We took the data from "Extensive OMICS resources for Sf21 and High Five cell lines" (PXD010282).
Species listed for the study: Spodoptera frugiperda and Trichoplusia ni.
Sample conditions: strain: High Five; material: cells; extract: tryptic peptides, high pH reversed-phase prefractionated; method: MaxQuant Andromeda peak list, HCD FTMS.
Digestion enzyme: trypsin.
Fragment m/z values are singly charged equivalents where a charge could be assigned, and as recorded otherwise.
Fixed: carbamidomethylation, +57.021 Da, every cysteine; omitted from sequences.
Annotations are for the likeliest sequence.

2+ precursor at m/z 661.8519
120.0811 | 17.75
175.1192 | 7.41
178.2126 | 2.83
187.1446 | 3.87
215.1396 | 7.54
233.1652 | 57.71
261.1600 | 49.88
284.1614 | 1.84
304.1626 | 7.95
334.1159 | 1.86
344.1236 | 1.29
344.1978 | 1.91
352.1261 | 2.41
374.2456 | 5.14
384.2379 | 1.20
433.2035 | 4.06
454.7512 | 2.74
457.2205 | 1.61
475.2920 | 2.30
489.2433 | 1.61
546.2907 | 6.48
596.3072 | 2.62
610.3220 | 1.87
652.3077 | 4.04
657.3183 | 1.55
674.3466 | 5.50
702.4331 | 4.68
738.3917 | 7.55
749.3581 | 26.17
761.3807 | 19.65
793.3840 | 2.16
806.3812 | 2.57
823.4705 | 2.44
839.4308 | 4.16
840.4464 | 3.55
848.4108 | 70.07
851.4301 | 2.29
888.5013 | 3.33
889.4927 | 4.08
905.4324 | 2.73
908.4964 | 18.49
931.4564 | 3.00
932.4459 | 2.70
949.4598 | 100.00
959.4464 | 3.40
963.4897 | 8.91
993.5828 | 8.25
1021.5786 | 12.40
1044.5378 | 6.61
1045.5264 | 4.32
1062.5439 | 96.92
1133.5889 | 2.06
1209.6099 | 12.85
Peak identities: 175.1192 is y1+ | 304.1626 is y2+ | 433.2035 is y3+ | 546.2907 is y4+ | 674.3466 is y5+ | 761.3807 is y6+ | 848.4108 is y7+ | 949.4598 is y8+ | 1062.5439 is y9+ | 1209.6099 is y10+ | 261.1600 is b2+ | 374.2456 is b3+ | 475.2920 is b4+ | 657.3183 is y5-NH3+ | 931.4564 is y8-H2O+ | 1044.5378 is y9-H2O+ | 1045.5264 is y9-NH3+ | 596.3072 is y10-H2O++ | 233.1652 is a2+ | 187.1446 is LT-CO internal | 215.1396 is LT internal | 120.0811 is imm. F
Best match: LFLTSSQLEER
Chance of being right: 99%
Elemental formula: C58H95N15O20; Intensity explained: 77%; Bonds covered: 10 of 10; Protein: Sorting nexin-17 (LOC113502004, A0A7E5WEP8); Location: 63-73; Protein's organism: Trichoplusia ni